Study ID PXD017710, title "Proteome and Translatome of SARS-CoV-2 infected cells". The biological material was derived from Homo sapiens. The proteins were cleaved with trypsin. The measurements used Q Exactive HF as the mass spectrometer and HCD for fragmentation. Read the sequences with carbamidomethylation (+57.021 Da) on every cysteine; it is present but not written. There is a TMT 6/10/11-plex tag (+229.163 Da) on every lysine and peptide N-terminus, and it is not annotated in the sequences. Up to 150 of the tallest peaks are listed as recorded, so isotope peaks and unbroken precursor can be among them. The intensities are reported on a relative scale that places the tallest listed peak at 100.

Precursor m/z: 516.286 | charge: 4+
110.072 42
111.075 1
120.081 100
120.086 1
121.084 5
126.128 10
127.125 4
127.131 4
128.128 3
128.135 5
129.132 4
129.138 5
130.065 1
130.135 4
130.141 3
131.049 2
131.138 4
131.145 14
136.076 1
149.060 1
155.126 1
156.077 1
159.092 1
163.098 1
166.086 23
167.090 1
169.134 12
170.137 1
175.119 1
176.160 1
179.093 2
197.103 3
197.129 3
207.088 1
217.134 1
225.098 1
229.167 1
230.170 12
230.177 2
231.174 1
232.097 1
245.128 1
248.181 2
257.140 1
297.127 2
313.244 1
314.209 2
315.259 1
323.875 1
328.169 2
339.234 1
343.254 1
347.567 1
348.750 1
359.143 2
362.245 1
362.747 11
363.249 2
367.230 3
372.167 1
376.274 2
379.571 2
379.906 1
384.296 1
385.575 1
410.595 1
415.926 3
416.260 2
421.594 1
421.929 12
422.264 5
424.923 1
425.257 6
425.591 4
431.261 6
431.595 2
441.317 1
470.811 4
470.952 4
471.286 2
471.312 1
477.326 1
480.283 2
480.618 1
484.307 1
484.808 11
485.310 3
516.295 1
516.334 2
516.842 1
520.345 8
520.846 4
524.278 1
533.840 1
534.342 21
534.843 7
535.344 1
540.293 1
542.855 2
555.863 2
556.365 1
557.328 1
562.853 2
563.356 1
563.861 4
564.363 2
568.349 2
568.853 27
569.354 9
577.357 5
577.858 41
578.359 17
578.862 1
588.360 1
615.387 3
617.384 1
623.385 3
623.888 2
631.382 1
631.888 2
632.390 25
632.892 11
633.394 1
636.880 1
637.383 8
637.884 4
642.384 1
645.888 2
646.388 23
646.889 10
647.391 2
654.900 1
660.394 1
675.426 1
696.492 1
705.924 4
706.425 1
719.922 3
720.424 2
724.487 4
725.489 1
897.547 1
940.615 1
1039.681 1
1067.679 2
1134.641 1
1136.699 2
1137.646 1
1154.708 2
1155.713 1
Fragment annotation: {"166.086": "y1", "297.127": "y2", "367.230": "b1", "724.487": "b2", "362.747": "b2++", "484.808": "b4++", "1067.679": "b5", "534.342": "b5++", "1154.708": "b6", "577.858": "b6++", "385.575": "b6+++", "646.388": "b7++", "431.261": "b7+++", "719.922": "b8++", "480.283": "b8+++", "1136.699": "b6-H2O", "568.853": "b6-H2O++", "637.383": "b7-H2O++", "339.234": "a1", "696.492": "a2", "1039.681": "a5", "169.134": "internal PV-CO", "197.103": "internal SH-CO", "197.129": "internal PV", "207.088": "internal SH-H2O", "217.134": "internal PF-CO", "225.098": "internal SH", "245.128": "internal PF", "328.169": "internal MPV", "372.167": "internal SHF", "110.072": "imm(H)", "120.081": "imm(F)", "230.170": "intact tag", "126.128": "tag reporter", "127.125": "tag reporter", "127.131": "tag reporter", "128.128": "tag reporter", "128.135": "tag reporter", "129.132": "tag reporter", "129.138": "tag reporter", "130.135": "tag reporter", "130.141": "tag reporter", "131.138": "tag reporter", "131.145": "tag reporter", "111.075": "imm(H) isotope", "121.084": "imm(F) isotope", "167.090": "y1 isotope", "170.137": "internal PV-CO isotope", "231.174": "intact tag isotope", "363.249": "b2++ isotope", "431.595": "b7+++ isotope", "480.618": "b8+++ isotope", "485.310": "b4++ isotope", "534.843": "b5++ isotope", "535.344": "b5++ 2nd isotope", "569.354": "b6-H2O++ isotope", "578.359": "b6++ isotope", "578.862": "b6++ 2nd isotope", "637.884": "b7-H2O++ isotope", "646.889": "b7++ isotope", "647.391": "b7++ 2nd isotope", "720.424": "b8++ isotope", "725.489": "b2 isotope", "1155.713": "b6 isotope"}
Suggested sequence: HKPFVSHFMPVMF
Posterior probability: 99%
Runners-up: none
PTMs: only the fixed ones; Molecular formula: C94[13C]8H150N20[15N]2O19S2; Calculated mass: 2061.1098 Da; Intensity explained: 73%; Bond coverage: 9 of 12; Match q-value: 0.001; Protein's organism: Homo sapiens; Stretches of unproven order: P3-F4, M9-V11